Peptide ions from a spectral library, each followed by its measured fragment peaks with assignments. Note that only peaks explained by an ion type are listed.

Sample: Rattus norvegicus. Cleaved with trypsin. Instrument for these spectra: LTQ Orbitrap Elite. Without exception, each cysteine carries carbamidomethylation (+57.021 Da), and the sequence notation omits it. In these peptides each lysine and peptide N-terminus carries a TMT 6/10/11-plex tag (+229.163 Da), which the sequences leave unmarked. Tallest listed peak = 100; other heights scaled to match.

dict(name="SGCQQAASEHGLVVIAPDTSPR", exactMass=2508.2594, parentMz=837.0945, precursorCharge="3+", x=[101.071, 102.055, 110.071, 112.087, 167.092, 175.118, 195.087, 230.170, 239.113, 249.097, 255.144, 267.108, 272.171, 308.171, 317.202, 324.129, 342.177, 354.140, 359.203, 407.240, 411.162, 460.250, 534.253, 575.279, 643.292, 655.304, 662.312, 662.797, 671.803, 681.375, 719.835, 726.338, 728.345, 743.367, 762.377, 777.879, 790.370, 827.411, 833.412, 856.450, 861.407, 883.957, 904.451, 932.443, 955.519, 991.484, 1001.469, 1019.477, 1054.587, 1120.521, 1130.510, 1148.518, 1167.671, 1224.693, 1361.748], RelativeIntensity=[5, 5, 100, 3, 4, 10, 15, 16, 4, 4, 18, 7, 11, 9, 4, 5, 4, 4, 5, 6, 5, 60, 12, 3, 35, 6, 15, 6, 92, 4, 5, 4, 45, 32, 4, 30, 17, 9, 4, 44, 19, 3, 4, 23, 51, 4, 3, 15, 40, 10, 7, 48, 14, 49, 8], ion=["immonium Q", "immonium E", "immonium H", "immonium R-NH3", "HG-CO internal", "y1", "HG internal", "intact tag", "EH-CO internal", "EH-H2O internal", "y2-NH3", "EH internal", "y2", "HGL internal", "b1", "EHG internal", "y3-NH3", "SEH internal", "y3", "HGLV internal", "SEHG internal", "y4", "b3", "y5", "b10^2", "y6-NH3", "b4", "b11-H2O^2", "b11^2", "y13^2", "b12-NH3^2", "y7-NH3", "b12^2", "y7", "a5", "b13^2", "b5", "b14^2", "a6", "y8", "b6", "b15^2", "a7", "b7", "y9", "a8", "b8-H2O", "b8", "y10", "a9", "b9-H2O", "b9", "y11", "y12", "y13"])
Confidence: 99%

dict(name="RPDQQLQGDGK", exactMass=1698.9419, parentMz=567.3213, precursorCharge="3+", x=[101.071, 112.087, 230.170, 299.679, 355.196, 363.708, 376.276, 386.272, 419.226, 427.737, 433.297, 484.281, 530.318, 548.322, 561.647, 581.325, 598.351, 605.346, 634.334, 709.388, 716.377, 733.404, 826.477, 837.446, 846.496, 854.473, 974.548, 975.548], RelativeIntensity=[30, 10, 100, 96, 6, 16, 65, 14, 7, 35, 66, 16, 5, 29, 35, 17, 32, 79, 24, 14, 21, 29, 6, 18, 15, 12, 22, 24], ion=["immonium Q", "immonium R-NH3", "intact tag", "b3^2", "b4-NH3^2", "b4^2", "y1", "b1", "b5-NH3^2", "b5^2", "y2", "b6^2", "y3-H2O", "y3", "prec-NH3^3", "b3-NH3", "b3", "y4", "b9^2", "b4-NH3", "y5-NH3", "y5", "a5", "b5-NH3", "y6", "b5", "y7", "y7 13C"])
Confidence: 99%

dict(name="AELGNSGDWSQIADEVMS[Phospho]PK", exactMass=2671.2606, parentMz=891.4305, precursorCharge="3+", x=[101.071, 102.055, 104.053, 159.092, 185.128, 187.071, 198.088, 201.124, 216.098, 217.082, 229.118, 230.171, 245.077, 260.089, 274.120, 300.156, 301.209, 302.114, 316.115, 337.199, 376.277, 430.250, 473.329, 542.351, 543.332, 600.356, 640.328, 673.392, 714.399, 771.374, 772.466, 801.431, 858.456, 870.447, 901.511, 973.480, 1016.534, 1087.569, 1159.563, 1228.583, 1246.590, 1374.654], RelativeIntensity=[16, 4, 3, 79, 4, 6, 3, 4, 15, 4, 4, 48, 9, 4, 7, 5, 4, 4, 7, 4, 25, 12, 90, 26, 11, 9, 9, 50, 18, 4, 10, 11, 9, 5, 7, 100, 15, 20, 15, 10, 10, 14], ion=["immonium Q", "immonium E", "immonium M", "immonium W", "IA internal", "AD internal", "SQ-H2O internal", "EV-CO internal", "SQ internal", "DE-CO internal", "EV internal", "intact tag", "DE internal", "SGD internal", "WS internal", "ELG internal", "b1", "DW internal", "ADE internal", "y4-H3PO4^2", "y1", "b2", "y2", "y3-H3PO4", "b3", "b4", "y3", "y4-H3PO4", "b5", "y4", "y5-H3PO4", "b6", "b7", "y5", "y6-H3PO4", "b8", "y7-H3PO4", "y8-H3PO4", "b9", "b10-H2O", "b10", "b11"])
Confidence: 99%

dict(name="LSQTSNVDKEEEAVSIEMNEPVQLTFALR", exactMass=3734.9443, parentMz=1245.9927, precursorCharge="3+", x=[101.071, 120.081, 175.119, 227.103, 230.170, 288.204, 315.259, 325.188, 343.254, 359.241, 430.287, 506.311, 530.355, 558.346, 607.356, 659.391, 716.421, 720.440, 746.432, 780.935, 845.456, 848.499, 860.477, 909.979, 936.491, 945.496, 995.032, 1029.540, 1038.549, 1044.620, 1074.562, 1095.083, 1150.620, 1159.610, 1239.987, 1282.153, 1287.709, 1331.697, 1346.677, 1418.749, 1547.791, 1846.981, 1918.020], RelativeIntensity=[7, 6, 50, 6, 100, 7, 32, 19, 41, 12, 20, 12, 6, 21, 22, 13, 12, 16, 9, 28, 21, 13, 11, 76, 6, 79, 55, 17, 50, 85, 48, 15, 6, 29, 12, 12, 24, 26, 20, 33, 36, 17, 15], ion=["immonium Q", "immonium F", "y1", "EP internal", "intact tag", "y2", "a1", "PVQ internal", "b1", "y3", "b2", "y4", "a3", "b3", "y5", "b4", "b9^2", "y6", "b5", "b10^2", "b11^2", "y7", "b6", "b12^2", "b13-H2O^2", "b13^2", "b14^2", "b15-H2O^2", "b15^2", "y9", "b8", "b16^2", "b17-H2O^2", "b17^2", "prec-H2O^3", "b19^2", "y11", "y21^2", "b20^2", "y12", "y13", "y16", "y17"])
Confidence: 99%